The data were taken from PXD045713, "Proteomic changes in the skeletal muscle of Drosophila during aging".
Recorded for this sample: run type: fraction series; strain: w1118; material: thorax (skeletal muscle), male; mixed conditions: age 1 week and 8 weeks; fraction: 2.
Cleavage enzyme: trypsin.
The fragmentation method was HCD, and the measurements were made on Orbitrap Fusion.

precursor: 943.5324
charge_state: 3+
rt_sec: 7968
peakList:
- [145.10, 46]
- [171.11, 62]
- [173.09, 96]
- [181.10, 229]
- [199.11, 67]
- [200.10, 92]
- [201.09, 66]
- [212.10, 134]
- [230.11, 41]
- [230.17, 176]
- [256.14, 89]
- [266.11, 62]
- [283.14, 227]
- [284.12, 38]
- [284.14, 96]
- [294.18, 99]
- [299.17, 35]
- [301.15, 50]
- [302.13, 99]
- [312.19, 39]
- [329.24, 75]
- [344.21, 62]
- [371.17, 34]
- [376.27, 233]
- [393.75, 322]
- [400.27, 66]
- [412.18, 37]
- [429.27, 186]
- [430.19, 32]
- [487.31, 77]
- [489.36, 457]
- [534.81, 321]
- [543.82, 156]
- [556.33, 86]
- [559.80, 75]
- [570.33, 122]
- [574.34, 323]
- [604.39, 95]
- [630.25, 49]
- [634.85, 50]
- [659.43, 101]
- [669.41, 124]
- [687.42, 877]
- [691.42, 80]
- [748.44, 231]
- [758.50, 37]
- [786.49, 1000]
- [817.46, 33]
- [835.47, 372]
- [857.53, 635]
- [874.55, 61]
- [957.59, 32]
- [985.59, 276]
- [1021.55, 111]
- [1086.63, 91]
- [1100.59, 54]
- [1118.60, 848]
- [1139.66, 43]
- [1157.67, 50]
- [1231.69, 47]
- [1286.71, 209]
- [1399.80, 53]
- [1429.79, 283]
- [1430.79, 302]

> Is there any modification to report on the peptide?
Yes. On the peptide: a TMT 6/10/11-plex tag on the N-terminus and a TMT 6/10/11-plex tag on K23.

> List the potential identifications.
(tmt)-VASSIVAQTAEIPTLPWSGSDLK(tmt)
Confidence: 99%
Also possible: -

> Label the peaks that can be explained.
376.27 [y1] | 489.36 [y2] | 604.39 [y3] | 691.42 [y4] | 748.44 [y5] | 835.47 [y6] | 1021.55 [y7] | 1118.60 [y8] | 559.80 [y8^2] | 1231.69 [y9] | 1429.79 [y11] | 329.24 [b1] | 400.27 [b2] | 487.31 [b3] | 574.34 [b4] | 687.42 [b5] | 786.49 [b6] | 857.53 [b7] | 985.59 [b8] | 1086.63 [b9] | 1157.67 [b10] | 1286.71 [b11] | 1399.80 [b12] | 294.18 [y3-NH3^2] | 817.46 [y6-H2O] | 1100.59 [y8-H2O] | 556.33 [b4-H2O] | 669.41 [b5-H2O] | 1139.66 [b10-H2O] | 659.43 [a5] | 758.50 [a6] | 957.59 [a8] | 145.10 [TA-CO internal] | 171.11 [VA internal] | 173.09 [TA internal] | 181.10 [PT-H2O internal] | 199.11 [PT internal] | 200.10 [AQ internal] | 201.09 [AE internal] | 212.10 [QT-H2O internal] | 230.11 [QT internal] | 256.14 [PW-CO internal] | 283.14 [AQT-H2O internal] | 284.12 [TAE-H2O internal] | 284.14 [PW internal] | 299.17 [VAQ internal] | 301.15 [AQT internal] | 302.13 [TAE internal] | 312.19 [IPT internal] | 371.17 [PWS internal] | 430.19 [QTAE internal] | 630.25 [PWSGSD internal] | 230.17 [intact tag] | 1430.79 [y11 isotope]

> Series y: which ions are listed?
y1, y2, y3, y4, y5, y6, y7, y8, y9 and y11.

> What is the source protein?
Acetyl-CoA carboxylase, isoform A (Acc, A1Z784), residues 386 to 408 (shared; other genes: 1).

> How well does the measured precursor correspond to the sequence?
A theoretical m/z of 943.5318 puts the error at +0.6 ppm.